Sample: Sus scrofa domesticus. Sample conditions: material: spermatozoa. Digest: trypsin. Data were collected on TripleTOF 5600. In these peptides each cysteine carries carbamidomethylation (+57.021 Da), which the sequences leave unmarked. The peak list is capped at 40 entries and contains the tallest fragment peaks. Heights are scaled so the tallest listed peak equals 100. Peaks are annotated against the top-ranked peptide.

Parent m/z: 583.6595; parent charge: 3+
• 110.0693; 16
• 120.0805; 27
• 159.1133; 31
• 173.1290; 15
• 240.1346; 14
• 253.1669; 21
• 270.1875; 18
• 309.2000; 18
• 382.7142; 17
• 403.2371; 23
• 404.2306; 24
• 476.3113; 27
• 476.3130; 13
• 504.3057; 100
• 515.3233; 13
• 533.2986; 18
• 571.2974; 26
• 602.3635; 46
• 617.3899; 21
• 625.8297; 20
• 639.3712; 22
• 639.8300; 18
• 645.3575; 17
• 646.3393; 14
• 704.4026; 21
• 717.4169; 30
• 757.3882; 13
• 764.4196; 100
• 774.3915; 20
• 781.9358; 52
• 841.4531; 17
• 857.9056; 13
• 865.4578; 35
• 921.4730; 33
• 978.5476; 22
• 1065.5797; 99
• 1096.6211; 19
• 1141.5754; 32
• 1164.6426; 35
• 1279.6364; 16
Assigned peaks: {"764.4196": "y_6", "382.7142": "y_6²⁺", "865.4578": "y_7 +T", "978.5476": "y_8 +L", "1065.5797": "y_9 +S", "533.2986": "y_9²⁺", "1164.6426": "y_10 +V", "639.3712": "y_11²⁺ +L", "717.4169": "y_13²⁺ +GV", "781.9358": "y_14²⁺ +E", "159.1133": "a_2", "110.0693": "immonium H"}
Top candidate: SVEGVLVSLTPQNHLR
Match confidence: firm, 99%
Modified residues: none; Elemental formula: C76H129N23O24; Calculated monoisotopic mass: 1747.9581 Da; Precursor mass error: -0.8 ppm; Backbone bonds with an ion: 8 of 15; Neutral mass: 1747.957 Da; Stretches of unproven order: S1-V2, G4-V5, P11-R16